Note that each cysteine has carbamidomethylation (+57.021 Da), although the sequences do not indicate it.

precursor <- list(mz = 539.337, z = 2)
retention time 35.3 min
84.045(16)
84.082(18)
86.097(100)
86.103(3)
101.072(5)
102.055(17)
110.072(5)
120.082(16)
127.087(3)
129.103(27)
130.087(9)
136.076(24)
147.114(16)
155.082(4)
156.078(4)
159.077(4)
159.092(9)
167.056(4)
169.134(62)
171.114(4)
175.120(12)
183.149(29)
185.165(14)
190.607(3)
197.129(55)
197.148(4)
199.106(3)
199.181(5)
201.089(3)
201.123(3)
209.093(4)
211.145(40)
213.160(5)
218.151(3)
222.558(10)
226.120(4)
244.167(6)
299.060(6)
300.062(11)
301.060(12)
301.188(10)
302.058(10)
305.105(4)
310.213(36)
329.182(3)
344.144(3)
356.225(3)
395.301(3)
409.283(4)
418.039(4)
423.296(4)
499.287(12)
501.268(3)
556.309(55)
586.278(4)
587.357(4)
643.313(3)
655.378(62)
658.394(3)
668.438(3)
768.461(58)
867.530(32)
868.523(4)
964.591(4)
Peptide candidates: {"LPVIVGPTGPK": 0.99}
Molecular formula: C51H88N12O13
Matched intensity: 75%
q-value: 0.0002
Source protein: serine C-palmitoyltransferase (SMACR_05919, A0A8S8ZU23)
Organism: Sordaria macrospora
Neutral mass: 1076.659 Da
Order not fixed by the main ion series: P7-T8
Fragment assignments:
* 84.08 = Imm-K-NH3
* 86.10 = Imm-L/I
* 127.09 = internal GP-CO
* 129.10 = y1-H2O
* 130.09 = y1-NH3
* 147.11 = y1
* 155.08 = internal GP
* 159.08 = internal TG
* 169.13 = internal PV-CO
* 171.11 = internal PT-CO
* 183.15 = a2
* 185.17 = internal VI-CO
* 197.13 = internal PV
* 199.11 = internal PT
* 211.15 = b2
* 213.16 = internal VI
* 244.17 = y2
* 301.19 = y3
* 310.21 = b3
* 395.30 = a4
* 409.28 = internal PVIV
* 423.30 = b4
* 499.29 = y5
* 556.31 = y6
* 655.38 = y7
* 768.46 = y8
* 867.53 = y9
* 964.59 = y10

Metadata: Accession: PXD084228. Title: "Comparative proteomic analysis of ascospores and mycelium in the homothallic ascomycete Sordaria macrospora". Organism(s): Sordaria macrospora. Recorded for this sample: genotype: wild type; medium: SWG medium. Proteolytic enzyme: trypsin. Recorded with HCD fragmentation (instrument: Q Exactive HF).